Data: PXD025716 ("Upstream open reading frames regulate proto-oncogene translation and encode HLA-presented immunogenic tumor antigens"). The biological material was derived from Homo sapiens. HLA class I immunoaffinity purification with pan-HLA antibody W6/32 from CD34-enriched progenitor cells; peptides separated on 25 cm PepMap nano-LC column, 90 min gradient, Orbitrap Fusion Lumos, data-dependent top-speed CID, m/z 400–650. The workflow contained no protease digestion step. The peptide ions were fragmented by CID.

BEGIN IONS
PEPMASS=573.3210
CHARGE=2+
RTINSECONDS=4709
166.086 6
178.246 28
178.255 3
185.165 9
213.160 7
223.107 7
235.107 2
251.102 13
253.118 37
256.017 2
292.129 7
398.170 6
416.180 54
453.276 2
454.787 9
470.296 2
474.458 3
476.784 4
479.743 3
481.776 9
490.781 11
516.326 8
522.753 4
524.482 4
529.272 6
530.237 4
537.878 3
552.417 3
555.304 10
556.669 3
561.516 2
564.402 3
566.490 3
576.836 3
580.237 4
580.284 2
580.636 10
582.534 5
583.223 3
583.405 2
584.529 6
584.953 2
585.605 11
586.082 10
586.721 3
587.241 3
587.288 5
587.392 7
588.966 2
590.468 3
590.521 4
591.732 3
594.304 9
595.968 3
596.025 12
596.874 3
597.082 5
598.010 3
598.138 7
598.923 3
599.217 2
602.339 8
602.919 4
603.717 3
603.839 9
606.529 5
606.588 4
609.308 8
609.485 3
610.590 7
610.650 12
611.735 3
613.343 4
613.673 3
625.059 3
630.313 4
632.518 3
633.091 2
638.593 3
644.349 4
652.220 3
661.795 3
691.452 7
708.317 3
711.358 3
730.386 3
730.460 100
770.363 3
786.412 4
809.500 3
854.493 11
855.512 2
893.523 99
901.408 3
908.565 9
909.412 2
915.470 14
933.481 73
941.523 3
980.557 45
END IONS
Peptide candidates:
1. VIFRTLYSF	0.99
Modified residues: none | Elemental formula: C57H84N12O13 | Calculated mass: 1144.6281 Da | Precursor error: -0.6 ppm | Cleavages seen: 6 of 8 | Protein: Regulator of nonsense transcripts 2 (UPF2, Q9HAU5) | Protein positions: 888-896 | Taxon: Homo sapiens | Observed mass: 1144.627 Da
Identified fragments:
166.086 → y1
185.165 → a2
213.160 → b2
223.107 → YS-CO internal
235.107 → y2-H2O
251.102 → YS internal
253.118 → y2
398.170 → y3-H2O
416.180 → y3
481.776 → b8-H2O++
490.781 → b8++
516.326 → b4
630.313 → y5
730.460 → b6
786.412 → y6
893.523 → b7
915.470 → y7-H2O
933.481 → y7
980.557 → b8